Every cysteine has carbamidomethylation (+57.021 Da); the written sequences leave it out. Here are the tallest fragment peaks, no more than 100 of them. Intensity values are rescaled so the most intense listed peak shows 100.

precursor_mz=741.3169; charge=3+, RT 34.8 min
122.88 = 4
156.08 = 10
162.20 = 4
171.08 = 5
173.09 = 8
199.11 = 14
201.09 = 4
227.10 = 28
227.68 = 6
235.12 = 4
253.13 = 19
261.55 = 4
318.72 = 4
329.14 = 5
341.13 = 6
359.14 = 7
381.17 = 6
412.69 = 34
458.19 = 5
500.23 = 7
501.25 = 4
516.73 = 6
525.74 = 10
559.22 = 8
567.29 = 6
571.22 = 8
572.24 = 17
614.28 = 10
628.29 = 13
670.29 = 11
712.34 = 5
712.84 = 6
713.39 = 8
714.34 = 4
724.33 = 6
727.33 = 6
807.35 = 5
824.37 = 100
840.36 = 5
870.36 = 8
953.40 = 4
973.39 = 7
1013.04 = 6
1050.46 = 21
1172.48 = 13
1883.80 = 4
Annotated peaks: 156.08 is y(1) +H, 253.13 is y(2) +P, 567.29 is y(5) +SLN, 824.37 is y(7) +PC, 412.69 is y(7)^2, 953.40 is y(8) +E, 1050.46 is y(9) +P, 525.74 is y(9)^2, 201.09 is b(2) +EA, 559.22 is b(5) +PTC, 870.36 is b(8) +PDV, 1172.48 is b(11) +STN, 235.12 is y(2)-H2O, 807.35 is y(7)-NH3, 516.73 is y(9)-H2O^2, 381.17 is b(4)-H2O, 173.09 is a(2), 199.11 is int. PT, 227.10 is int. PE, 341.13 is int. PTC-H2O, 359.14 is int. PTC, 500.23 is int. PDVST, 571.22 is int. PTCPD, 572.24 is int. PCSLN, 614.28 is int. PDVSTN, 670.29 is int. PTCPDV
Rank 1: EAPTCPDVSTNPEPCSLNPH (high)
Modifications: only the fixed ones; Explained intensity: 77%; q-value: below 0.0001; Protein: Mucin-2 (MUC2, Q02817); Organism: Homo sapiens; Neutral mass: 2220.929 Da; Specificity: one end was not made by the enzyme; Order taken from the database: E1-A2, P3-C5, P6-V8, S9-N11, P14-C15, S16-N18

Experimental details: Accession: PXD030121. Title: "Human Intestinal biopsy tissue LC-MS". The sample is from Homo sapiens. Conditions of this sample: material: colon biopsy tissue; clinical group: severe ulcerative colitis; treatment: none (no infliximab history). Proteolysis: trypsin. Spectra were recorded on Orbitrap Exploris 480 using HCD fragmentation.